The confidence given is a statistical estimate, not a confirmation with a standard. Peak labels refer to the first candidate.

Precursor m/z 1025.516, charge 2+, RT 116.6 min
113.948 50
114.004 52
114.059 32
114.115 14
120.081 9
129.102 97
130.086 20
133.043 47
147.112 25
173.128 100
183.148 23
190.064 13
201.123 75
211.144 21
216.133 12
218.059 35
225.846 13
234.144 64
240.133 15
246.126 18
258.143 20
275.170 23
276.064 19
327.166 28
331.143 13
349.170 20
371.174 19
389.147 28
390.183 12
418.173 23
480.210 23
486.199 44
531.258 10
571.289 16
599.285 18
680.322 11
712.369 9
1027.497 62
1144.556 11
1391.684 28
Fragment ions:
y1	147.112
y2	234.144
y3	349.170
y4	480.210
y6	680.322
y12	1391.684
b2	201.123
b3	258.143
b4	418.173
b5	531.258
y1-H2O	129.102
y1-NH3	130.086
y2-H2O	216.133
b3-H2O	240.133
a2	173.128
int. LGC(+57.02)	331.143
int. PLC(+57.02)	371.174
int. LC(+57.02)D	389.147
int. PLC(+57.02)D	486.199
int. PLC(+57.02)DL	599.285
int. PLC(+57.02)DLL	712.369
C(cam) immonium	133.043
Hits:
* SLGC(+57.02)IKPLC(+57.02)DLLTVMDSK, 0.99
Calculated monoisotopic mass: 2049.0309 Da | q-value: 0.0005 | Species: Homo sapiens | Measured neutral mass: 2049.017 Da | Specificity: one end was not made by the enzyme | Order not shown by the fragments: S1-L2, P7-L12, T13-V14

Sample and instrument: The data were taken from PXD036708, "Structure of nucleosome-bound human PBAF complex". The sample analysed here came from Homo sapiens. The proteins underwent trypsin digestion. Tandem mass spectra were obtained on Q Exactive by means of HCD fragmentation.